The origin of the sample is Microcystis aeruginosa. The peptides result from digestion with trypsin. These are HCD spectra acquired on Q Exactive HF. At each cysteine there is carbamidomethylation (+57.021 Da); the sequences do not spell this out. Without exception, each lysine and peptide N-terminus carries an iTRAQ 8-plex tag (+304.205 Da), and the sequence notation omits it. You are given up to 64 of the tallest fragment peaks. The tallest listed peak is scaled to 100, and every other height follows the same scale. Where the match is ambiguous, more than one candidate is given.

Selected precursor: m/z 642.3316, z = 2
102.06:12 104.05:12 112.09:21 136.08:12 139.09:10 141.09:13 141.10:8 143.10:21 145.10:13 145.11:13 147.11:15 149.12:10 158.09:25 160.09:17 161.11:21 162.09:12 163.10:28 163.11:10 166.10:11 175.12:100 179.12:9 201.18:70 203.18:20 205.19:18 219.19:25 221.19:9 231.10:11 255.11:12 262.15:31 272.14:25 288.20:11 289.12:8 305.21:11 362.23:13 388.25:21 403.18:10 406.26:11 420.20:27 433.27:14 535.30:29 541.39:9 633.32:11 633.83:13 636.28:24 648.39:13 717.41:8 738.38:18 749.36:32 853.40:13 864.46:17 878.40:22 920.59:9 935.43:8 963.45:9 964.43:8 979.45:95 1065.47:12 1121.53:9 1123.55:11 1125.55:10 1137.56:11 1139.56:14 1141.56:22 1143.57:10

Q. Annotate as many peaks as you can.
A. 175.12 (y1); 420.20 (y3); 636.28 (y5); 749.36 (y6); 878.40 (y7); 406.26 (b1); 535.30 (b2); 648.39 (b3); 864.46 (b5); 158.09 (y1-NH3); 272.14 (y2-NH3); 403.18 (y3-NH3); 717.41 (b4-H2O); 633.32 (precursor-H2O++); 633.83 (precursor-NH3++); 102.06 (E immonium); 104.05 (M immonium); 112.09 (R-NH3 immonium)

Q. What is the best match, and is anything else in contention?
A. TEISEMNR
Chance of being right: 98%
Also possible: nothing close